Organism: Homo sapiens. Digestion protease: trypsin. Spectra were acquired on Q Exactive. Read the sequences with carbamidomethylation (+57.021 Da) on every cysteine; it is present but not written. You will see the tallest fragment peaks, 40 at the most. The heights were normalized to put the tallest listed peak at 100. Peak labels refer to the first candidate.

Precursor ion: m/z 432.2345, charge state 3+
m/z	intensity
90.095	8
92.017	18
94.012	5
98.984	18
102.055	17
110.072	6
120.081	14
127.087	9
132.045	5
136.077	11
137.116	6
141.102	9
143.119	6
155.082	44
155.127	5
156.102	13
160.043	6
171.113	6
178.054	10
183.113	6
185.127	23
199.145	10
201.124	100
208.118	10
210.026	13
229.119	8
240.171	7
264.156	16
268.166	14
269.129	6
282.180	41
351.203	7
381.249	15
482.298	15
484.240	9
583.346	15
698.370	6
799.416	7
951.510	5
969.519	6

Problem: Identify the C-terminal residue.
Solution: Arginine (R).

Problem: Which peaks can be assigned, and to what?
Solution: y1+ = 185.127; y2+ = 282.180; y3+ = 381.249; y4+ = 482.298; y5+ = 583.346; y6+ = 698.370; y7+ = 799.416; y9+ = 969.519; b2+ = 229.119; y9-H2O+ = 951.510; a2+ = 201.124; internal PG-CO = 127.087; internal GL-CO = 143.119; internal PG = 155.082; internal GL = 171.113; internal IPG = 268.166; internal PGLTD = 484.240

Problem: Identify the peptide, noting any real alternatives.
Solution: DIPGLTDTTVPR[+10.0083] - almost certain